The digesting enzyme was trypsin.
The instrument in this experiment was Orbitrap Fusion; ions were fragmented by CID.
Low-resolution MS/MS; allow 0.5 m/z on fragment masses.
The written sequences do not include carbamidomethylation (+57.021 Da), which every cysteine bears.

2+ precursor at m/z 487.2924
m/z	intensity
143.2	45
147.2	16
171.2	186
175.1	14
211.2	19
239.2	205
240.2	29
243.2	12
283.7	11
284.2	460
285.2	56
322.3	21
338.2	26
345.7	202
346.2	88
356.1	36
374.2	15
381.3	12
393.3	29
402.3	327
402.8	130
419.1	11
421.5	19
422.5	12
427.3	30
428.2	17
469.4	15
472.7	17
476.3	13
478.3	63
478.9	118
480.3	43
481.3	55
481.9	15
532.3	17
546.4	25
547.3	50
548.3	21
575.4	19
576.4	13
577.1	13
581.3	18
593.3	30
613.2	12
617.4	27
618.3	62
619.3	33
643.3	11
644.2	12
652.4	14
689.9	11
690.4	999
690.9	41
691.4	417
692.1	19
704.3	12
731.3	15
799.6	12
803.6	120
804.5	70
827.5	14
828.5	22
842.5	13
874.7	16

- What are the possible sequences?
  VALPLASFR
Confidence in the match: 99%

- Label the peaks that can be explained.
  y2+ at 322.3 | y4+ at 480.3 | y5+ at 593.3 | y6+ at 690.4 | y6++ at 345.7 | y7+ at 803.6 | y7++ at 402.3 | b2+ at 171.2 | b3+ at 284.2 | y7-H2O++ at 393.3 | b6-H2O+ at 547.3 | a2+ at 143.2 | precursor-H2O++ at 478.3 | b6-H2O+ M+1 at 548.3 | y7+ M+1 at 804.5